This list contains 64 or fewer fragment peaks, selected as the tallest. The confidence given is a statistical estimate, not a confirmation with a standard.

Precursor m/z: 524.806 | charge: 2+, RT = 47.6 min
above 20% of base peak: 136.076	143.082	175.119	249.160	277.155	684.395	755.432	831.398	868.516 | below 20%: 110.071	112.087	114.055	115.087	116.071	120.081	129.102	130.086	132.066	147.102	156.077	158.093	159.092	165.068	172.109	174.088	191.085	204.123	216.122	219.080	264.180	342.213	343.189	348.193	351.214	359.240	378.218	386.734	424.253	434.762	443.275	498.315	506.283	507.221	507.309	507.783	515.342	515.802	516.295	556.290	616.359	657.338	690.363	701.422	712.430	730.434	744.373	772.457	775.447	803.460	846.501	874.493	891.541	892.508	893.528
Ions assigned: y1 +R (175.12), y3 +LA (359.24), y4 +R (515.34), y5 +W (701.42), y5++ (351.21), y6 +A (772.46), y6++ (386.73), y7++ +L (443.28), b2 +YL (277.16), b3 +A (348.19), b6 +WRL (803.46), b7 +A (874.49), y1-NH3 (158.09), y3-NH3 (342.21), y4-NH3 (498.32), y5-NH3 (684.40), y6-NH3 (755.43), y6-NH3++ (378.22), y7-NH3 (868.52), y7-NH3++ (434.76), a2 (249.16), a7 (846.50), parent-H2O++ (515.80), parent-NH3++ (516.30), internal-WR (343.19), Imm-R-NH3 (112.09), Imm-Y (136.08), Imm-W (159.09)
Peptide: YLAWRLAR [high]
PTMs: none
Formula: C50H77N15O10
Calculated mass: 1047.5978 Da
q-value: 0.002
Taxon: Homo sapiens
Neutral mass: 1047.597 Da

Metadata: The sample material stems from Homo sapiens. The sample: strain: BT245; material: cells; genotype: H3K27M mutant (parental); health: diffuse midline glioma, H3K27-altered; treatment: untreated; medium: tumour stem medium; extract: HLA class I immunoprecipitation (W6/32). Proteolytic digestion was not part of the sample preparation. Setup: Orbitrap Exploris 480, HCD.